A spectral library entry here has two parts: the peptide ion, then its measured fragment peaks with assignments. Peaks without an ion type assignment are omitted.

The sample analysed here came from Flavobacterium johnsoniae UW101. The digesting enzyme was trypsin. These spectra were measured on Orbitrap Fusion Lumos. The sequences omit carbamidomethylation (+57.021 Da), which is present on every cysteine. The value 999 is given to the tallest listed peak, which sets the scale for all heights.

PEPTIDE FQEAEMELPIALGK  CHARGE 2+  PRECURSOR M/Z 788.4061
1. 147.112;53 [y1]
2. 183.149;122 [int. LP-CO]
3. 186.124;52 [y2-H2O]
4. 201.086;127 [int. EA]
5. 204.134;321 [y2]
6. 211.144;101 [int. LP]
7. 230.113;39 [int. QE-CO]
8. 248.139;40 [a2]
9. 258.108;86 [int. QE]
10. 259.107;334 [b2-NH3]
11. 261.090;134 [int. EM]
12. 276.134;691 [b2]
13. 282.181;345 [int. PIA]
14. 311.135;34 [int. QEA-H2O]
15. 312.118;146 [int. EAE-H2O]
16. 317.218;199 [y3]
17. 329.145;82 [int. QEA]
18. 330.129;106 [int. EAE]
19. 332.127;42 [int. AEM]
20. 372.121;51 [int. EME-H2O]
21. 374.174;69 [int. MEL]
22. 388.149;57 [b3-NH3]
23. 388.254;354 [y4]
24. 390.132;70 [int. EME]
25. 395.264;224 [int. LPIA]
26. 405.176;249 [b3]
27. 452.286;43 [int. PIALG]
28. 459.186;66 [b4-NH3]
29. 461.168;89 [int. EAEM]
30. 476.213;48 [b4]
31. 598.390;999 [y6]
32. 605.255;35 [b5]
33. 711.474;223 [y7]
34. 822.504;35 [y8-H2O]
35. 840.515;129 [y8]
36. 971.554;226 [y9]
37. 1082.584;36 [y10-H2O]
38. 1100.595;136 [y10]
39. 1171.633;201 [y11]
40. 1300.673;217 [y12]
41. 1411.699;33 [b13-H2O]
Match confidence: high

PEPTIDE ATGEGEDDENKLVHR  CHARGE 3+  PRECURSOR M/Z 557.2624
1. 141.065;76 [int. TG-H2O]
2. 145.096;397 [a2]
3. 155.081;139 [b2-H2O]
4. 159.076;85 [int. TG]
5. 173.092;292 [b2]
6. 175.118;300 [y1]
7. 187.071;178 [int. GE]
8. 212.102;138 [b3-H2O]
9. 312.177;363 [y2]
10. 411.246;273 [y3]
11. 524.329;243 [y4]
12. 563.288;178 [y9^2]
13. 627.811;121 [y10^2]
14. 656.318;693 [y11^2]
15. 720.837;223 [y12^2]
16. 740.341;181 [y13-H2O^2]
17. 749.349;999 [y13^2]
18. 766.469;119 [y6]
19. 799.873;175 [y14^2]
20. 895.510;131 [y7]
21. 1010.538;115 [y8]
Match confidence: high

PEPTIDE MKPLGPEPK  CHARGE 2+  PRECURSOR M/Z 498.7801
1. 104.052;43 [imm M]
2. 129.101;952 [y1-H2O]
3. 147.112;26 [y1]
4. 183.149;58 [int. PL-CO]
5. 211.143;32 [int. PL]
6. 226.154;30 [y2-H2O]
7. 227.102;20 [int. PE]
8. 243.116;36 [b2-NH3]
9. 244.165;186 [y2]
10. 260.142;83 [b2]
11. 268.164;11 [int. PLG]
12. 284.123;35 [int. GPE]
13. 355.196;11 [y3-H2O]
14. 369.212;121 [y7^2]
15. 433.260;31 [y8^2]
16. 470.260;49 [y4]
17. 494.260;131 [int. PLGPE]
18. 527.281;232 [y5]
19. 640.364;89 [y6]
20. 719.408;47 [y7-H2O]
21. 737.417;999 [y7]
22. 865.516;17 [y8]
Match confidence: high

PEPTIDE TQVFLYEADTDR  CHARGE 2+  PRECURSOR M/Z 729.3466
1. 136.075;26 [imm Y]
2. 158.092;12 [y1-NH3]
3. 175.118;210 [y1]
4. 200.139;19 [int. QV-CO]
5. 202.118;46 [a2]
6. 212.102;48 [b2-H2O]
7. 213.086;21 [b2-NH3]
8. 219.148;43 [int. VF-CO]
9. 228.134;16 [int. QV]
10. 230.113;999 [b2]
11. 233.164;23 [int. FL-CO]
12. 247.143;59 [int. VF]
13. 261.159;29 [int. FL]
14. 265.117;12 [int. YE-CO]
15. 290.145;17 [y2]
16. 293.112;22 [int. YE]
17. 311.171;19 [b3-H2O]
18. 312.155;26 [b3-NH3]
19. 329.181;289 [b3]
20. 360.227;27 [int. VFL]
21. 364.149;11 [int. YEA]
22. 374.166;13 [y3-NH3]
23. 375.202;11 [int. QVF]
24. 391.193;219 [y3]
25. 448.253;17 [a4]
26. 458.237;19 [b4-H2O]
27. 476.249;42 [b4]
28. 489.193;12 [y4-NH3]
29. 506.219;49 [y4]
30. 553.264;13 [int. FLYE]
31. 560.228;12 [y5-NH3]
32. 571.321;13 [b5-H2O]
33. 577.256;165 [y5]
34. 688.286;23 [y6-H2O]
35. 706.297;193 [y6]
36. 852.335;20 [y7-NH3]
37. 869.359;618 [y7]
38. 964.435;17 [y8-H2O]
39. 982.443;456 [y8]
40. 1111.501;21 [y9-H2O]
41. 1129.510;793 [y9]
42. 1210.570;17 [y10-H2O]
43. 1228.578;552 [y10]
44. 1339.610;13 [y11-NH3]
Match confidence: high